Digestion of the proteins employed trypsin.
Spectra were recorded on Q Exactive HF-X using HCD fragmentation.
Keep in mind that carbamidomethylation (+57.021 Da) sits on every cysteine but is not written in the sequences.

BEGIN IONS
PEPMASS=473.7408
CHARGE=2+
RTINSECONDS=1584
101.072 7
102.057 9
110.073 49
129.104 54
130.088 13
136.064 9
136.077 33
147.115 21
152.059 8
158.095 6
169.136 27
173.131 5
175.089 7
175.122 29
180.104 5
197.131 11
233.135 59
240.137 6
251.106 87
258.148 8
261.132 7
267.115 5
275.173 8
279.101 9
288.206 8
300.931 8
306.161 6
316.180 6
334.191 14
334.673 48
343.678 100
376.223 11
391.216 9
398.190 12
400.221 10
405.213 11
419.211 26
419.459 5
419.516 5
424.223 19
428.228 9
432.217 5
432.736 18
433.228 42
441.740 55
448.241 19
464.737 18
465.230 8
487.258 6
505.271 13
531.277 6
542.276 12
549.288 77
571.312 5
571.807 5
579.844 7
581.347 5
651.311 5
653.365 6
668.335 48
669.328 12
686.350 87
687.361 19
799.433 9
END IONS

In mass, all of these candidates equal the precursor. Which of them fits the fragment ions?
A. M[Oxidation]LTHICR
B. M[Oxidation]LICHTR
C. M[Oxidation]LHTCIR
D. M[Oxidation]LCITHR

Option C. Ion matches (b and y): 7 for A, 6 for B, 10 for C and 6 for D.

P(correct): 0.99
Ion assignments: {"y5++": 343.678, "y5": 686.350, "y4": 549.288, "a2": 233.135, "prec-CH4SO++": 441.740, "H immonium": 110.073, "y5-H2O++": 334.673, "y5-H2O": 668.335, "y1": 175.122, "y3": 448.241, "prec-H2O++": 464.737, "b3-CH4SO": 334.191, "y5-NH3": 669.328, "b3": 398.190, "b2-CH4SO": 197.131, "y6++": 400.221, "y6-H2O++": 391.216, "y6": 799.433, "y2": 288.206, "prec-NH3++": 465.230, "b2": 261.132, "y1-NH3": 158.095, "y4-H2O": 531.277}